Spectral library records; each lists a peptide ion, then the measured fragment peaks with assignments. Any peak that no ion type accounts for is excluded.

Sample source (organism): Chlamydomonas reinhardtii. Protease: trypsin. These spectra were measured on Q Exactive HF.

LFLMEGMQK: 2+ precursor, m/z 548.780
120.0809 83 imm. F
129.1024 32 y1-H2O
130.0857 11 y1-NH3
147.1125 31 y1
258.1443 15 y2-NH3
261.1586 26 b2
275.1714 13 y2
463.2346 45 y4
592.2820 57 y5
723.3204 100 y6
Assignment confidence: very strong

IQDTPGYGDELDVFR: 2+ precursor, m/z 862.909
242.1495 2 b2
244.0930 1 int(QD)
357.1754 2 b3
421.2555 4 y3
649.3667 2 y5
778.4106 9 y6
893.4268 2 y7
950.4531 16 y8
1113.5157 6 y9
1170.5460 14 y10
1250.5603 3 y11-NH3
1267.5942 100 y11
1368.6355 12 y12
1483.6736 29 y13
Assignment confidence: very strong

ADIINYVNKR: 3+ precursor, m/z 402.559
136.0756 6 imm. Y
175.1189 17 y1
397.2215 4 y6++
417.2563 7 y3
453.7608 5 y7++
516.3255 8 y4
679.3906 37 y5
776.4022 14 y6-NH3
793.4296 100 y6
906.5087 23 y7
Assignment confidence: very strong

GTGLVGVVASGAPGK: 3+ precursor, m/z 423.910
129.1021 18 y1-H2O
147.1126 13 y1
204.1336 12 y2
301.1866 100 y3
429.2439 25 y5
516.2736 58 y6
566.3294 23 b7-H2O
569.2981 12 y7-H2O
584.3336 17 b7
587.3163 44 y7
Assignment confidence: very strong

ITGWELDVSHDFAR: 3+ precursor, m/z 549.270
159.0911 10 imm. W
197.1286 3 b2-H2O
215.1396 4 b2
316.1295 3 int(WE)
323.1613 4 y5++
345.1546 3 int(TGW)
366.6752 6 y6++
373.1530 8 int(GWE)
393.2235 9 y3
508.2531 19 y4
585.7782 11 y10-H2O++
732.3384 61 y6
831.4092 58 y7
946.4325 100 y8
1059.5209 89 y9
1188.5643 72 y10
Assignment confidence: very strong